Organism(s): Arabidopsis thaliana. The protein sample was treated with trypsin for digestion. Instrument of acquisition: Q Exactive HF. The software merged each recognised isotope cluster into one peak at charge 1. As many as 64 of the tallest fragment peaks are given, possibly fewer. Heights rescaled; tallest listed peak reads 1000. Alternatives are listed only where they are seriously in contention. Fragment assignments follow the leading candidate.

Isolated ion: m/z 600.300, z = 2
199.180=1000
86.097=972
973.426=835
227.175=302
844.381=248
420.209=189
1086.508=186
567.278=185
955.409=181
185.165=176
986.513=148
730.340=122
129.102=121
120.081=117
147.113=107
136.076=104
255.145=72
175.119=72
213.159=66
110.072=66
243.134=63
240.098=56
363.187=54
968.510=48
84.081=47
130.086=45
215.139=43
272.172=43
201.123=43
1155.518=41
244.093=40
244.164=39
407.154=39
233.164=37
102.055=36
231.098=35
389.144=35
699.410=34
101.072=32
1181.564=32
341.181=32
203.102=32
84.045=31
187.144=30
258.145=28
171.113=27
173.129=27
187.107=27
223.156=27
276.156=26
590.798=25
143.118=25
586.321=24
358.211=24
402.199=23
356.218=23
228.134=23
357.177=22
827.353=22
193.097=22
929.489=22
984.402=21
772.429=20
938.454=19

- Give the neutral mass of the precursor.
  In daltons, 1198.585, from (m/z − 1.00728) × 2.

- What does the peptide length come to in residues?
  10 residues long.

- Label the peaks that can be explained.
  a2+ (199.180) | imm. L/I (86.097) | y8+ (973.426) | b2+ (227.175) | y7+ (844.381) | y4+ (420.209) | y9+ (1086.508) | y5+ (567.278) | y8-H2O+ (955.409) | y6+ (730.340) | y1-H2O+ (129.102) | imm. F (120.081) | y1+ (147.113) | imm. Y (136.076) | int IE (243.134) | y3+ (363.187) | imm. K-NH3 (84.081) | y1-NH3+ (130.086) | int IE-CO (215.139) | int EN (244.093) | int ENY (407.154) | imm. E (102.055) | int ENY-H2O (389.144) | imm. E-H2O (84.045) | y2-H2O+ (258.145) | y2+ (276.156) | y4-H2O+ (402.199) | b3+ (356.218) | int IEN (357.177) | y7-NH3+ (827.353)

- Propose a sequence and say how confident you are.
  1. IIENYFGSEK - 99%

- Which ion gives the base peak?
  The peak at m/z 199.180 belongs to a2+, i.e. the first 2 residues (II), charge 1+, minus CO.

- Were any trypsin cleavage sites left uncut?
  No site was missed.

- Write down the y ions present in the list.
  y1, y2, y3, y4, y5, y6, y7, y8 and y9.

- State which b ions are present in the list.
  b2 and b3.